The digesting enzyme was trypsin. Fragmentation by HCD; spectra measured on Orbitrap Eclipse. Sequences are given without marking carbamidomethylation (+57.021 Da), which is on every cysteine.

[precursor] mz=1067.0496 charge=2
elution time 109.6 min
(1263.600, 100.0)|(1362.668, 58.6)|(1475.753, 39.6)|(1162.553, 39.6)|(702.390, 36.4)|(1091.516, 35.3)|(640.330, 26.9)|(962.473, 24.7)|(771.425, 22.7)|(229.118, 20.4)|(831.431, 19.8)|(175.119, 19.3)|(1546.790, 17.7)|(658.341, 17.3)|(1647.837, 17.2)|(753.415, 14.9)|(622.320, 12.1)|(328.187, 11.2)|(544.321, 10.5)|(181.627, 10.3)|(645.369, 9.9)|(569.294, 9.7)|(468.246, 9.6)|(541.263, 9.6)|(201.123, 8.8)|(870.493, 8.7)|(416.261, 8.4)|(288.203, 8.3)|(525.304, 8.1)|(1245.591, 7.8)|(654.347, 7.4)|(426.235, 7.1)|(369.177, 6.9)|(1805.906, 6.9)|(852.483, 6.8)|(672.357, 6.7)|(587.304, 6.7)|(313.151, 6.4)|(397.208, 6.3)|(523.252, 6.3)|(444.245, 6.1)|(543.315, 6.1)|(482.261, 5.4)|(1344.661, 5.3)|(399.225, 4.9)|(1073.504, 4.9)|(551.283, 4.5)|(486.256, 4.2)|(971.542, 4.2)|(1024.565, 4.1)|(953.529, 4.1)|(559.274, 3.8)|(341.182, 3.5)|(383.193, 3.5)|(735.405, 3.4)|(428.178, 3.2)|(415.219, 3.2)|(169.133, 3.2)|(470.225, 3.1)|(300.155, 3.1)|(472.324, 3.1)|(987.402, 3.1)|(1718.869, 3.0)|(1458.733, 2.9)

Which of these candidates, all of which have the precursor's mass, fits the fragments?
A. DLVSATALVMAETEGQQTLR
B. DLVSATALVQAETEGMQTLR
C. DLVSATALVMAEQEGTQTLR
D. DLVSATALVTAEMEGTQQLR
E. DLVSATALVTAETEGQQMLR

Candidate D, DLVSATALVTAEMEGTQQLR.

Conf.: 0.99
Ions assigned:
175.119 y1 +R
288.203 y2 +L
416.261 y3 +Q
544.321 y4 +Q
645.369 y5 +T
702.390 y6 +G
831.431 y7 +E
962.473 y8 +M
1091.516 y9 +E
1162.553 y10 +A
1263.600 y11 +T
1362.668 y12 +V
1475.753 y13 +L
1546.790 y14 +A
1647.837 y15 +T
1718.869 y16 +A
1805.906 y17 +S
229.118 b2 +DL
328.187 b3 +V
415.219 b4 +S
486.256 b5 +A
587.304 b6 +T
658.341 b7 +A
771.425 b8 +L
870.493 b9 +V
971.542 b10 +T
1073.504 y9-H2O
1245.591 y11-H2O
1344.661 y12-H2O
1458.733 y13-NH3
397.208 b4-H2O
468.246 b5-H2O
569.294 b6-H2O
640.330 b7-H2O
753.415 b8-H2O
852.483 b9-H2O
953.529 b10-H2O
1024.565 b11-H2O
201.123 a2